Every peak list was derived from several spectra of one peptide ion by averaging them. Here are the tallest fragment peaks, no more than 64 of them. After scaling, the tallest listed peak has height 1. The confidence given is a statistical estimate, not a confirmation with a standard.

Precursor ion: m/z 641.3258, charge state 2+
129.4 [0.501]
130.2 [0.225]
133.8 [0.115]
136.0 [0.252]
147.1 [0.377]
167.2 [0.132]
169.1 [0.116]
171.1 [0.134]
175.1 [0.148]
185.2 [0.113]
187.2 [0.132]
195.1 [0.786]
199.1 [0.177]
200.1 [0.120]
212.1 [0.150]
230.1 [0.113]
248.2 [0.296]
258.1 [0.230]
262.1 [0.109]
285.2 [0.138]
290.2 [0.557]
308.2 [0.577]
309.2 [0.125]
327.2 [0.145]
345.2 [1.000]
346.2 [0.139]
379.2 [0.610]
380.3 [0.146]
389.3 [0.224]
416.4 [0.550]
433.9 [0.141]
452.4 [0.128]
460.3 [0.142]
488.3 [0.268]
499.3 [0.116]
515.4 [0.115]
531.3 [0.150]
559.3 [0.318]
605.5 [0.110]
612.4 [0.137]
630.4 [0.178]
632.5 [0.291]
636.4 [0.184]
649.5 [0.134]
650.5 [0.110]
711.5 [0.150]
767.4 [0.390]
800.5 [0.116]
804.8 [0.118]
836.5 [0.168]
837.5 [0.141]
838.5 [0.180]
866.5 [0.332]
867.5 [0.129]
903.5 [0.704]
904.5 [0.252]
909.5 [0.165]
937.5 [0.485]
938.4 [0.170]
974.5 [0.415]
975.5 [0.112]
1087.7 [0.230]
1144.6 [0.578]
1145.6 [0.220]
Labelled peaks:
y1 +K 147.1
y2 +T 248.2
y3 +P 345.2
y4 +A 416.4
y5 +V 515.4
y8 +PC[+57.0215]M 903.5
y8 2+ 452.4
y9 +A 974.5
y10 +L 1087.7
y11 +G 1144.6
b2 +HG 195.1
b3 +L 308.2
b4 +A 379.2
b6 +PC[+57.0215] 636.4
b7 +M 767.4
b8 +V 866.5
b8 2+ 433.9
b9 +A 937.5
y3-H2O 327.2
b3-H2O 290.2
a2 167.2
a8 838.5
a9 909.5
precursor-H2O 2+ 632.5
b4 isotope 380.3
b8 isotope 867.5
y8 isotope 904.5
b9 isotope 938.4
y9 isotope 975.5
y11 isotope 1145.6
Peptide candidates:
#1 HGLAPC[+57.0215]MVAPTK | 0.99
Modified residues: carbamidomethylation on C6
Chemical formula: C55H92N16O15S2
Explained intensity: 65%
Bond coverage: 10 of 11

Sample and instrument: The biological material was derived from Zea mays. Fragmented by HCD. Expect fragment mass errors of up to 0.5 m/z.